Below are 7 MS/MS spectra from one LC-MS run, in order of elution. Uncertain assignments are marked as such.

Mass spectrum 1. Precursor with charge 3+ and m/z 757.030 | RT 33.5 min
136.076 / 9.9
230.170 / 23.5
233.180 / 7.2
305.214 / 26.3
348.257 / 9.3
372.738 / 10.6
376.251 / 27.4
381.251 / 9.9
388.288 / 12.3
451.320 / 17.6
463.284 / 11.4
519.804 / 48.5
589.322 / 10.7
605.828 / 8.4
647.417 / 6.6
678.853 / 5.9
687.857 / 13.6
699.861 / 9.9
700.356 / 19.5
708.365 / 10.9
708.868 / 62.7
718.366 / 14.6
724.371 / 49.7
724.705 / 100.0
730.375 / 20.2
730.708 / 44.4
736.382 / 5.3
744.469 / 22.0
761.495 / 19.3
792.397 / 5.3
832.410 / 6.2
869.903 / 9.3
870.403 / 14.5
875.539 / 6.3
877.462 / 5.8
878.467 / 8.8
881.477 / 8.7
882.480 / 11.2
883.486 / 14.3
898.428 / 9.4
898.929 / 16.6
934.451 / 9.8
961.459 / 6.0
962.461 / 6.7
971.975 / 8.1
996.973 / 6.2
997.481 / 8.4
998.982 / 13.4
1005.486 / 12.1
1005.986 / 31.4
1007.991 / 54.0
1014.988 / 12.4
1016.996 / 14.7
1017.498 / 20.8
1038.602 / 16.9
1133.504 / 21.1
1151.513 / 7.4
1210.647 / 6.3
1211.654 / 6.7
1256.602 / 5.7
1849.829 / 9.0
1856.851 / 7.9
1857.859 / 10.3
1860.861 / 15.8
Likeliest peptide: [+304.2071]-ASGS[+79.9663]ENEGDYNPGRK[+304.2071]
Confidence: very strong
Molecular formula: C79[13C]14H148N23[15N]4O36P; Intensity explained: 47%; Protein match: DNA topoisomerase 2-beta (TOP2B, Q02880)
Peak annotations: Imm-Y 136.076, cleaved tag 305.214, a1 348.257, y4-NH3²⁺ 372.738, b1 376.251, y4²⁺ 381.251, y1 451.320, b2 463.284, y6²⁺ 519.804, b4-H3PO4 589.322, y8²⁺ 605.828, y3-NH3 647.417, b5-H3PO4 718.366, p-H3PO4³⁺ 724.371, p-H3PO4³⁺ isotope 724.705, y4-NH3 744.469, y4 761.495, b6-H3PO4 832.410, y5 875.539, y14-H3PO4²⁺ 898.428, y14-H3PO4²⁺ isotope 898.929, b7-H3PO4 961.459, b7-H3PO4 isotope 962.461, y6 1038.602, b9-H3PO4 1133.504, y8 1210.647, y8 isotope 1211.654

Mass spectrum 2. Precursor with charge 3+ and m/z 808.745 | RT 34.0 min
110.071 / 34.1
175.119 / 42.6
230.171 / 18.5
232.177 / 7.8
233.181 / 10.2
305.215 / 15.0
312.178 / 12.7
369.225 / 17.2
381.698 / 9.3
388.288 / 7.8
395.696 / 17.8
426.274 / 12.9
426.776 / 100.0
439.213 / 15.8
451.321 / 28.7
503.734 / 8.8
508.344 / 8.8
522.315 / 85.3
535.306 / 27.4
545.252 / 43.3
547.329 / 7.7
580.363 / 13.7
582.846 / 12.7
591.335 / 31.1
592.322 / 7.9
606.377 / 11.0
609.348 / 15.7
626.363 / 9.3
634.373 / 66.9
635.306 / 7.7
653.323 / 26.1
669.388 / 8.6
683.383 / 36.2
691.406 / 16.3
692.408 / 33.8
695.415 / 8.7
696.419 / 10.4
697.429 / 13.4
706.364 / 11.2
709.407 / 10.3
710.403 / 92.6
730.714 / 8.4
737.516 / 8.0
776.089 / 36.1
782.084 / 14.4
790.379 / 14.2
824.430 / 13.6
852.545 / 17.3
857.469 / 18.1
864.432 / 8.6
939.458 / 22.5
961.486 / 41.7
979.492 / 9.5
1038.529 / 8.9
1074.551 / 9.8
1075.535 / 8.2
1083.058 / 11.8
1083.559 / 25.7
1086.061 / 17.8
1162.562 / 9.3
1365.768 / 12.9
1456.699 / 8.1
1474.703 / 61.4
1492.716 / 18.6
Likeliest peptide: [+304.2071]-K[+304.2071]DPSGASNPSADS[+79.9663]PLHR
Confidence: strong
Next best: [+304.2071]-K[+304.2071]DPSGASNPS[+79.9663]ADSPLHR [very weak]
Molecular formula: C87[13C]14H165N26[15N]4O36P; Intensity explained: 44%; Protein match: Hepatocyte nuclear factor 3-alpha (FOXA1, P55317)
Peak annotations (top candidate): Imm-H 110.071, y1 175.119, cleaved tag 305.215, y2 312.178, b2²⁺ 426.776, y4 522.315, b5²⁺ 547.329, b6²⁺ 582.846, y5-H3PO4 591.335, b7²⁺ 626.363, b8²⁺ 683.383, y6-H3PO4 706.364, b1 737.516, p-H3PO4³⁺ 776.089, b2 852.545, y8-H3PO4 864.432, y9-H3PO4 961.486, y10-H3PO4 1075.535, y11-H3PO4 1162.562, b8 1365.768, y15-H3PO4 1474.703

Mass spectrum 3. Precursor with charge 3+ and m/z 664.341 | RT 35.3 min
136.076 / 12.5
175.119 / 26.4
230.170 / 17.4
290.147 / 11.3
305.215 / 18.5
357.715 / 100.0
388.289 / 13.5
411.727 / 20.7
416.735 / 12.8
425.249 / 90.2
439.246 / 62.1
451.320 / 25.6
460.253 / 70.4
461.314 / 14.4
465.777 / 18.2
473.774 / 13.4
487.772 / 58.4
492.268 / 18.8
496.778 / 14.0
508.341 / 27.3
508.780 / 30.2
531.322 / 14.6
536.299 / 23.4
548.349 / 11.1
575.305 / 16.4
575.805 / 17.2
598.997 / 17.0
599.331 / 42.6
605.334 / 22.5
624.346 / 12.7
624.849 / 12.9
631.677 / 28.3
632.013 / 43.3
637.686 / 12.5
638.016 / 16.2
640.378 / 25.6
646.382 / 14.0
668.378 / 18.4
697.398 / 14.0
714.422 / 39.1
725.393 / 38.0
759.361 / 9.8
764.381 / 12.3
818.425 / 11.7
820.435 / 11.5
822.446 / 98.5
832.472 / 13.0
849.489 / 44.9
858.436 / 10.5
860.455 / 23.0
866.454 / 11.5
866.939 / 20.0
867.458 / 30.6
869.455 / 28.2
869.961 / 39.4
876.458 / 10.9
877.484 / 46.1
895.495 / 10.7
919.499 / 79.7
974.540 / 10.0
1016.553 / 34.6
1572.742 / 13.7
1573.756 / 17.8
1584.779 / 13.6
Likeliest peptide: [+304.2071]-RSPS[+79.9663]YPPPGC[+57.0215]GK[+304.2071]
Confidence: very strong
Molecular formula: C72[13C]14H138N19[15N]4O26PS; Intensity explained: 54%; Protein match: Protein mono-ADP-ribosyltransferase PARP8 (PARP8, Q8N3A8)
Peak annotations: Imm-Y 136.076, cleaved tag 305.215, b4-H3PO4²⁺ 357.715, y5²⁺ 411.727, b5-H3PO4²⁺ 439.246, y1 451.320, y6²⁺ 460.253, b1 461.314, b6-H3PO4²⁺ 487.772, y2 508.341, y7²⁺ 508.780, b2-NH3 531.322, b7-H3PO4²⁺ 536.299, b2 548.349, p-H3PO4³⁺ 631.677, p-H3PO4³⁺ isotope 632.013, y3 668.378, b4-H3PO4 714.422, y4 725.393, y5 822.446, b5-H3PO4 877.484, y6 919.499, b6-H3PO4 974.540, y7 1016.553

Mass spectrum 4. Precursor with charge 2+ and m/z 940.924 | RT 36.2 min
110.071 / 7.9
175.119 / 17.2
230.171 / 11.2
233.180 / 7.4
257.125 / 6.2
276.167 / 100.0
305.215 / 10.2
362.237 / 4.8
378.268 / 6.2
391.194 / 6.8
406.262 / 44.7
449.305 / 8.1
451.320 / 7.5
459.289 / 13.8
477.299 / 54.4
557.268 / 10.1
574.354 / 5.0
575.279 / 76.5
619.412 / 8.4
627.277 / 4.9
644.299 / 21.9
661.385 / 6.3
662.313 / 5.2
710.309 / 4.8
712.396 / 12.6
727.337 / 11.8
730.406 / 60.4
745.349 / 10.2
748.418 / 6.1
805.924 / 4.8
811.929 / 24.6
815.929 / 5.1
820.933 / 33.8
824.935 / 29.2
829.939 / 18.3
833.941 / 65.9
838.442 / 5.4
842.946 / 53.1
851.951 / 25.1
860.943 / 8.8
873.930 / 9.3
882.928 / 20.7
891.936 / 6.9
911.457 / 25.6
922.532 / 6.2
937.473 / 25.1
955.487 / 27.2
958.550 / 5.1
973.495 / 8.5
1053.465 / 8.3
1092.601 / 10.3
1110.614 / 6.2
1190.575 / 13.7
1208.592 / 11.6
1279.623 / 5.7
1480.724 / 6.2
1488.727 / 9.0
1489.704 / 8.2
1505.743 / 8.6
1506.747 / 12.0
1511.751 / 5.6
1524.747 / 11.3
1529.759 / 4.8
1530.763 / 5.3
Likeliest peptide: [+304.2071]-TAPSS[+79.9663]PLTS[+79.9663]PSDTR
Confidence: strong
Next best: [+304.2071]-TAPSS[+79.9663]PLT[+79.9663]SPSDTR [very weak]
Molecular formula: C66[13C]7H124N18[15N]2O33P2; Intensity explained: 47%; Protein match: Testis-expressed protein 2 (TEX2, Q8IWB9)
Peak annotations (top candidate): y1 175.119, y2 276.167, cleaved tag 305.215, a1 378.268, y3 391.194, b1 406.262, a2 449.305, b2-H2O 459.289, b2 477.299, y5-H2O 557.268, b3 574.354, y5 575.279, y6-H3PO4 644.299, b4 661.385, b5-H3PO4 730.406, y7-H3PO4 745.349, p-H3PO4²⁺ 891.936, y9-H3PO4 955.487, y9 1053.465, b9-H3PO4 1208.592

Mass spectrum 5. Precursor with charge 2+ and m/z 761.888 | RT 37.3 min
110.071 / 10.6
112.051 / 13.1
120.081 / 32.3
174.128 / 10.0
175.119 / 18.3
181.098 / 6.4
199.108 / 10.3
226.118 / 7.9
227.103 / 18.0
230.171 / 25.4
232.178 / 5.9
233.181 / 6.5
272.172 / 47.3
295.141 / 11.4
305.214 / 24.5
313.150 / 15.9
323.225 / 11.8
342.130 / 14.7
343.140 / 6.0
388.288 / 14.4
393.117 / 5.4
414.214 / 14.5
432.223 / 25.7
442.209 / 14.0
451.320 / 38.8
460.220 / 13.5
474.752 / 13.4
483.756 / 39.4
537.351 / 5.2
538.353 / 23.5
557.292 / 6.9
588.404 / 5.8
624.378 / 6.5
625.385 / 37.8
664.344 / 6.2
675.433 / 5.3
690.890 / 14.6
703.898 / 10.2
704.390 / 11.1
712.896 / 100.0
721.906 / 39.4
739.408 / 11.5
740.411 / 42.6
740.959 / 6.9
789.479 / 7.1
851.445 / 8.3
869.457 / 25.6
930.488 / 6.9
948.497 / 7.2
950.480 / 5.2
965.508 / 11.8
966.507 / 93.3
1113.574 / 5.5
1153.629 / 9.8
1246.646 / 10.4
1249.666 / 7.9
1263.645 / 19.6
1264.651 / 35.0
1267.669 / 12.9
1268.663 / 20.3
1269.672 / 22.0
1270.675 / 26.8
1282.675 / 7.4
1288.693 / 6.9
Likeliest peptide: [+304.2071]-GLLSNHTGS[+79.9663]PR
Confidence: strong
Next best: [+304.2071]-GLLSNHT[+79.9663]GSPR [very weak]
Molecular formula: C55[13C]7H105N18[15N]2O22P; Intensity explained: 20%; Protein match: Chromatin assembly factor 1 subunit A (CHAF1A, Q13111)
Peak annotations (top candidate): Imm-H 110.071, y1 175.119, y2 272.172, cleaved tag 305.214, b3 588.404, b4 675.433, p-H3PO4²⁺ 712.896, b5 789.479, y9-H3PO4 950.480, b9-H3PO4 1153.629

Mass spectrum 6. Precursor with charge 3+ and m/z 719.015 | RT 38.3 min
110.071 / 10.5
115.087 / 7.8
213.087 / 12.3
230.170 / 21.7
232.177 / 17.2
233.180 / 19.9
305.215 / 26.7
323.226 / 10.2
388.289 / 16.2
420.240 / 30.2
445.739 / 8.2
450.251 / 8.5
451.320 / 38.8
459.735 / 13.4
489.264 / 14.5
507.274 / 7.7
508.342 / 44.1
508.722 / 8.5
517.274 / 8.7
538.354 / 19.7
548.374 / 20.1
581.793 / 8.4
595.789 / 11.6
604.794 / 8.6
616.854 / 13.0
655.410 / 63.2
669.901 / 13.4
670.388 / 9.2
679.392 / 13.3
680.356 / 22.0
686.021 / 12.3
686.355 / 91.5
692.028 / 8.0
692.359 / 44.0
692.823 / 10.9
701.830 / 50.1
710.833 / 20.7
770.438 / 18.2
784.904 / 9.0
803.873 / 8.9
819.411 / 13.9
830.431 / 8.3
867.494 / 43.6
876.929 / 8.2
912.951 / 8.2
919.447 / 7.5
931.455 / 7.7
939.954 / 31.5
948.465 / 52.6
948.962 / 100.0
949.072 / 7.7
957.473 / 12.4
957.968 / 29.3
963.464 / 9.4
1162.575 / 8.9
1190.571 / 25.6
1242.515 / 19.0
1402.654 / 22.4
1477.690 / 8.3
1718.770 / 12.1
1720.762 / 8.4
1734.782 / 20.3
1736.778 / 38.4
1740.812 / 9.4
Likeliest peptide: [+304.2071]-DSS[+79.9663]RGEASNPDFGK[+304.2071]
Confidence: moderate
Next best: [+304.2071]-DS[+79.9663]SRGEASNPDFGK[+304.2071] [very weak]
Protein match: Solute carrier organic anion transporter family member 4A1 (SLCO4A1, Q96BD0)
Peak annotations (top candidate): cleaved tag 305.215, b1 420.240, y1 451.320, b6-H3PO4²⁺ 459.735, b2-H2O 489.264, b2 507.274, y2 508.342, b6²⁺ 508.722, b9-H3PO4²⁺ 595.789, y3 655.410, p-H3PO4³⁺ 686.355, b11-H3PO4²⁺ 701.830, y4 770.438, b13-H3PO4²⁺ 803.873, y13-H3PO4²⁺ 819.411, y5 867.494, b9-H3PO4 1190.571, b11-H3PO4 1402.654, y13-NH3 1718.770

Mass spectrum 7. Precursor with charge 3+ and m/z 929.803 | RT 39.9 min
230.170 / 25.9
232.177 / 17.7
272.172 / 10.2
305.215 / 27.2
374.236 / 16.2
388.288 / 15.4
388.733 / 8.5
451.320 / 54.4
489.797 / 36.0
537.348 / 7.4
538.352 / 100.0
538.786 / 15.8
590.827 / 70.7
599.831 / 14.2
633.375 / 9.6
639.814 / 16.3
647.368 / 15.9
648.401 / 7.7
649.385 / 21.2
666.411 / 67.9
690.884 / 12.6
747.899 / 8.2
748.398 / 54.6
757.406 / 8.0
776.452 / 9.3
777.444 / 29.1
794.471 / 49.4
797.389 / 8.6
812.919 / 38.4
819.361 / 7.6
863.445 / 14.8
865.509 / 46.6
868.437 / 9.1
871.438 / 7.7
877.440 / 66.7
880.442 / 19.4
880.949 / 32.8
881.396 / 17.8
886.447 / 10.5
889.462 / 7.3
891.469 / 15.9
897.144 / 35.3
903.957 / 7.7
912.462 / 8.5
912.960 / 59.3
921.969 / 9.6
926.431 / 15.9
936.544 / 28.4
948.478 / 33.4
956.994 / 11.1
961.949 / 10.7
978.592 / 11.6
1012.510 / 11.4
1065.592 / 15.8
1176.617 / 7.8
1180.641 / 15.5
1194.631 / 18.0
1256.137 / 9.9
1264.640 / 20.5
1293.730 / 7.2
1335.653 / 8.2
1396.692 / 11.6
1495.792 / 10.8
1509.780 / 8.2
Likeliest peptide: [+304.2071]-S[+79.9663]K[+304.2071]GDSDISDEEAAQQSK[+304.2071]
Confidence: very strong
Molecular formula: C94[13C]21H191N24[15N]6O46P; Intensity explained: 72%; Protein match: Zinc finger CCCH domain-containing protein 13 (ZC3H13, Q5T200)
Peak annotations: cleaved tag 305.215, y4-H2O²⁺ 388.733, y1 451.320, b4-H3PO4²⁺ 489.797, y2 538.352, b4²⁺ 538.786, b6-H3PO4²⁺ 590.827, b6²⁺ 639.814, b7-H3PO4²⁺ 647.368, y3-H2O 648.401, y3-NH3 649.385, y3 666.411, b8-H3PO4²⁺ 690.884, b9-H3PO4²⁺ 748.398, y4-NH3 777.444, y4 794.471, b9²⁺ 797.389, y5 865.509, b11-H3PO4²⁺ 877.440, p-H3PO4³⁺ 897.144, b12-H3PO4²⁺ 912.960, b11²⁺ 926.431, y6 936.544, b13-H3PO4²⁺ 948.478, b12²⁺ 961.949, b4-H3PO4 978.592, b14-H3PO4²⁺ 1012.510, y7 1065.592, y8-H2O 1176.617, b6-H3PO4 1180.641, y8 1194.631, b7-H3PO4 1293.730, y10 1396.692, b9-H3PO4 1495.792, y11 1509.780

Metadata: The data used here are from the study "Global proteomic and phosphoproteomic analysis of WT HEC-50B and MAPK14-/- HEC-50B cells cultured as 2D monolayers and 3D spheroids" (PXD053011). The sample analysed here came from Homo sapiens. Sample conditions: strain: HEC-50B; material: cells; time: 12 days culture; extract: phosphopeptides (Fe-NTA enrichment); mixed conditions: wild type and MAPK14 knockout, 2D monolayer and 3D spheroid; fraction: 3. Protein cleavage by trypsin. Mass spectrometer Orbitrap Exploris 480, fragmentation HCD.